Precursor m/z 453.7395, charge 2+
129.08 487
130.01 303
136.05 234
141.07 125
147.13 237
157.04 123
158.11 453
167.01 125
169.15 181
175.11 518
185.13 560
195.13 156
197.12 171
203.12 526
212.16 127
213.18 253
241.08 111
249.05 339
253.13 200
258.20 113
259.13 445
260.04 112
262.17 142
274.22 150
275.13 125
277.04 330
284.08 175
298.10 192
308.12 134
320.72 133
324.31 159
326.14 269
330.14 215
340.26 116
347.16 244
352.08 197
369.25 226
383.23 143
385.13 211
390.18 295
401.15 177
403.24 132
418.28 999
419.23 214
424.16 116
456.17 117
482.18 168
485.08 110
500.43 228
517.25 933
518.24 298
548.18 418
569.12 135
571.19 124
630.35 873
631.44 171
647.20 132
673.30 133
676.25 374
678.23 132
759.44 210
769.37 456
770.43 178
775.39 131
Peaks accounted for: 418.28 y4, 517.25 y5, 630.35 y6, 175.11 y1, 249.05 a2, 277.04 b2, 518.24 y5 isotope, 390.18 b3, 347.16 y3, 330.14 y3-NH3, 419.23 y4 isotope, 759.44 y7, 401.15 y4-NH3, 631.44 y6 isotope, 157.04 y1-H2O
Peptide: M(ox)ELVAATR (0.99)
Matched intensity: 36%; Organism: Mus musculus; Measured neutral mass: 905.464 Da

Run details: Sample from Mus musculus. The sample: material: spinal cord lysate; extract: SDS-PAGE gel slice, in-gel trypsin digest. MS used: Orbitrap Fusion Lumos. Fragment masses are of low resolution, good to about 0.5 m/z.